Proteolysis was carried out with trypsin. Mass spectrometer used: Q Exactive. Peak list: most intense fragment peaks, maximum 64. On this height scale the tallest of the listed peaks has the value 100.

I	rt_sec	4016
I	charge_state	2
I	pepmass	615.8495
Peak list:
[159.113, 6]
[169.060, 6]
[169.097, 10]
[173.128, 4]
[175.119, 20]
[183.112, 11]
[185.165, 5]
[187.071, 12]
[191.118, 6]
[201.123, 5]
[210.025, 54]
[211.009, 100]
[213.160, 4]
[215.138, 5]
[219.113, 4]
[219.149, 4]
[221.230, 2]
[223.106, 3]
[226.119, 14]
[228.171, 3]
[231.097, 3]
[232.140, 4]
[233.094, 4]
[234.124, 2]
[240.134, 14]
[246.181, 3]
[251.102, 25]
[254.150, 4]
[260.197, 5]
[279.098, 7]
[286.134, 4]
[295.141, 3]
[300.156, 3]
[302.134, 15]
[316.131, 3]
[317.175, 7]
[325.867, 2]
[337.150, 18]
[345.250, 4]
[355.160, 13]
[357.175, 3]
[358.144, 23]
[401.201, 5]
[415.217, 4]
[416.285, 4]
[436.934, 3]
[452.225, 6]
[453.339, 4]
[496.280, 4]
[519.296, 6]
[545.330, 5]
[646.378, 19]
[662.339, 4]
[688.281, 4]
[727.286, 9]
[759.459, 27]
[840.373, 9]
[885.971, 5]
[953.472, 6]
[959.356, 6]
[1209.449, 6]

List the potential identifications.
EGVSVITEAVVK (very high)

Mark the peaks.
y(2): 246.181
y(3): 345.250
y(4): 416.285
y(5): 545.330
y(6): 646.378
y(7): 759.459
b(2): 187.071
b(3): 286.134
y(2)-H2O: 228.171
b(2)-H2O: 169.060
b(4)-H2O: 355.160

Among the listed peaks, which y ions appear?
y2, y3, y4, y5, y6 and y7.

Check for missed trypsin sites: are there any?
None were missed.

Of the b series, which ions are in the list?
b2 and b3.

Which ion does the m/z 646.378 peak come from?
At m/z 646.378 the ion is y(6), which denotes the last 6 residues (TEAVVK), charge 1+.